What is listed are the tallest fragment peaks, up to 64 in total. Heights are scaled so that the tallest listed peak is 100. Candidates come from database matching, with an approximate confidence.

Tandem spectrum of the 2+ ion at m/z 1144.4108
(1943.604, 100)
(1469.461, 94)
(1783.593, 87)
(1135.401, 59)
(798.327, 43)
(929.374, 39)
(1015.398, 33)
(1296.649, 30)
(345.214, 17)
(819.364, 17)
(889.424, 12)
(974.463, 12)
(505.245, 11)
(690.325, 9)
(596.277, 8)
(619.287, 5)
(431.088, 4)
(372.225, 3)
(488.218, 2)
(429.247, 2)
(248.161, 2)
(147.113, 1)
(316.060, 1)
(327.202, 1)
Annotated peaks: 147.113 -> y1; 248.161 -> y2; 316.060 -> b3; 327.202 -> y3-H2O; 345.214 -> y3; 431.088 -> b4; 488.218 -> y4-NH3; 505.245 -> y4; 596.277 -> y10^2; 619.287 -> y5; 690.325 -> y6; 798.327 -> y13^2; 819.364 -> y7; 929.374 -> y15^2; 1015.398 -> y17^2; 1135.401 -> precursor-H2O^2; 1469.461 -> b12; 1783.593 -> b15; 1943.604 -> b16
Sequence: C[+39.9949]DGDFDC[+57.0215]EDRTDEANC[+57.0215]PTK 75%

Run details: Organism: Homo sapiens. Sample details: clinical group: ovarian cancer metastasis; extract: ECM enrichment, urea solubilization, trypsin digest. Proteins were digested with trypsin. Data were collected on Q Exactive.